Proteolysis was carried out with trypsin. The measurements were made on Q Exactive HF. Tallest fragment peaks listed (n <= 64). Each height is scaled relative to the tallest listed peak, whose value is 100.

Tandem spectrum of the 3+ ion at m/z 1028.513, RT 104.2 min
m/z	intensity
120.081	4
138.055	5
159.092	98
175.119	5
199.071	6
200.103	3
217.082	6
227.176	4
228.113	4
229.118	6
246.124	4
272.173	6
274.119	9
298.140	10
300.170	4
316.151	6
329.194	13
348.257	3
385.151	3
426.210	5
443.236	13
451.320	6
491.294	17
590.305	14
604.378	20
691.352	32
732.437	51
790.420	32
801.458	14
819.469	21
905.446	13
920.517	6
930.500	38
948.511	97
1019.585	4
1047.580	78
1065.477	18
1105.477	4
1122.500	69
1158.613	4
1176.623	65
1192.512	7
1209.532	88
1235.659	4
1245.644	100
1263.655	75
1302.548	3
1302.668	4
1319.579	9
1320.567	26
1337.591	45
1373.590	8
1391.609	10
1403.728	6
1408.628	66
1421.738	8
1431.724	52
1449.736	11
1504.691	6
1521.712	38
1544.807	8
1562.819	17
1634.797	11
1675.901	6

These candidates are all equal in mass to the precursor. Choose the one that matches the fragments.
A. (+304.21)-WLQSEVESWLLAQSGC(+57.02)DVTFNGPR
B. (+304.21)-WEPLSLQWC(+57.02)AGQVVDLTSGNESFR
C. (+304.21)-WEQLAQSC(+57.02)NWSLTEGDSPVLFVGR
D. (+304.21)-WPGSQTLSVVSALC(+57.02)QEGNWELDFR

A, (+304.21)-WLQSEVESWLLAQSGC(+57.02)DVTFNGPR. b and y ions matched in the spectrum: 26 for A, 2 for B, 2 for C and 2 for D.

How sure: confident
Peak identities: b8-H2O at 1245.644 | imm(W) at 159.092 | b5 at 948.511 | y11 at 1209.532 | b6 at 1047.580 | b8 at 1263.655 | y10 at 1122.500 | y13 at 1408.628 | b7 at 1176.623 | b9-H2O at 1431.724 | b3 at 732.437 | y12 at 1337.591 | y14 at 1521.712 | b5-H2O at 930.500 | y6 at 691.352 | y7 at 790.420 | y12-NH3 at 1320.567 | b4 at 819.469 | b2 at 604.378 | y9 at 1065.477 | b10 at 1562.819 | b1 at 491.294 | y5 at 590.305 | b4-H2O at 801.458 | y8 at 905.446 | y3 at 329.194 | y4 at 443.236 | b9 at 1449.736 | y15 at 1634.797 | int. SEV-H2O at 298.140 | y13-NH3 at 1391.609 | int. SW at 274.119 | y12-H2O at 1319.579 | b10-H2O at 1544.807 | a9 at 1421.738 | y11-NH3 at 1192.512 | int. SEV at 316.151 | a5 at 920.517 | b11 at 1675.901 | int. EV at 229.118 | int. SE-H2O at 199.071 | y14-NH3 at 1504.691 | y2 at 272.173 | int. SE at 217.082 | y4-NH3 at 426.210 | y1 at 175.119 | a8 at 1235.659 | int. SW-CO at 246.124 | a6 at 1019.585 | b7-H2O at 1158.613 | y10-NH3 at 1105.477 | imm(F) at 120.081 | int. WL at 300.170 | int. LL at 227.176 | int. AQ at 200.103